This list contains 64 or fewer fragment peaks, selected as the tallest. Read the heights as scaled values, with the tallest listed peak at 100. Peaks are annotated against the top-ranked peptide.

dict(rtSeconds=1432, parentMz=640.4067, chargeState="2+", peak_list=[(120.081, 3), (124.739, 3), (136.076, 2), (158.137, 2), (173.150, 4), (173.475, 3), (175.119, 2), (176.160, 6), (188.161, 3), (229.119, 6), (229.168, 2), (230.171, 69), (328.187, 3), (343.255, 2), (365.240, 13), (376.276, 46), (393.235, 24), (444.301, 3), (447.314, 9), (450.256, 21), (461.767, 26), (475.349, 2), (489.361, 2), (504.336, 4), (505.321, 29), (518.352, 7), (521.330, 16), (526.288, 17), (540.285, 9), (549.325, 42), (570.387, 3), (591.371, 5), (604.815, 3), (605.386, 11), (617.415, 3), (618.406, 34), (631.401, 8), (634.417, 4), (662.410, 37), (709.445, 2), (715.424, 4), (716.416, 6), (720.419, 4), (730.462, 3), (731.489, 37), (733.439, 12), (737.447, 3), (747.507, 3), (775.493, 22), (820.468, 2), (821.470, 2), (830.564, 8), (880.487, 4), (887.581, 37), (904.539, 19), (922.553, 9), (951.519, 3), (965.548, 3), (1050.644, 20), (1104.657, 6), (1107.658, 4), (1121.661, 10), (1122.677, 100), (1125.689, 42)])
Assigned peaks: 376.276 y1, 505.321 y2, 618.406 y3, 731.489 y4, 830.564 y5, 887.581 y6, 393.235 b1, 450.256 b2, 549.325 b3, 662.410 b4, 775.493 b5, 904.539 b6, 365.240 a1, 521.330 a3, 634.417 a4, 631.401 precursor-H2O 2+, 136.076 Imm-Y, 230.171 whole tag
Interpretation: [+229.1629]-YGVLIEK[+229.1629]
Conf.: 99%
Modifications: a TMT 6/10/11-plex tag on the N-terminus and a TMT 6/10/11-plex tag on K7; Molecular formula: C55[13C]8H104N10[15N]2O15; Monoisotopic mass: 1278.7953 Da; Error: +2.8 ppm; Share of listed intensity explained: 55%; Species: Chlamydomonas reinhardtii; Order taken from the database: none

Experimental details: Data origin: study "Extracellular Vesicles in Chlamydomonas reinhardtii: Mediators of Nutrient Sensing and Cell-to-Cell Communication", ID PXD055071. Species sampled: Chlamydomonas reinhardtii. Sample conditions: material: extracellular vesicles from culture medium. The protein sample was treated with trypsin for digestion. Fragmentation by HCD; spectra measured on Orbitrap Fusion.